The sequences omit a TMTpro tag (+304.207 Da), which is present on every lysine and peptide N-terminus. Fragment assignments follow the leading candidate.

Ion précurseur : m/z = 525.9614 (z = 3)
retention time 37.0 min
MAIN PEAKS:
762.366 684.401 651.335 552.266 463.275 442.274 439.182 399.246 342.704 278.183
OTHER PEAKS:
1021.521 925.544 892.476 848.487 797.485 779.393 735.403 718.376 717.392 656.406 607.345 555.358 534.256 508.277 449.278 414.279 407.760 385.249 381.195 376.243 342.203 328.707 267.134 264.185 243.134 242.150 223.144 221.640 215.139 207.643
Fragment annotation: 215.139 = int. LE-CO, 221.640 = b1++, 243.134 = int. LE, 278.183 = b2++, 342.704 = b3++, 399.246 = b4++, 414.279 = a1, 442.274 = b1, 555.358 = b2, 656.406 = a3, 684.401 = b3, 762.366 = y6-NH3, 779.393 = y6, 797.485 = b4, 892.476 = y7, 1021.521 = y8
Leading candidate: HLEIIYEINQ, 50%

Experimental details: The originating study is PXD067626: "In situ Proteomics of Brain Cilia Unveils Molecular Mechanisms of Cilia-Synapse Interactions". organism=Mus musculus. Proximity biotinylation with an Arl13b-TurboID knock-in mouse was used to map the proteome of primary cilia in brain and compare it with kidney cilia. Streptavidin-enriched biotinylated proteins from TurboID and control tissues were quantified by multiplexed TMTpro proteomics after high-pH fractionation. Conditions of this sample: extract: streptavidin-enriched biotinylated proteins; fraction: fraction 3. The protein sample was treated with trypsin for digestion. The experiment used HCD for fragmentation.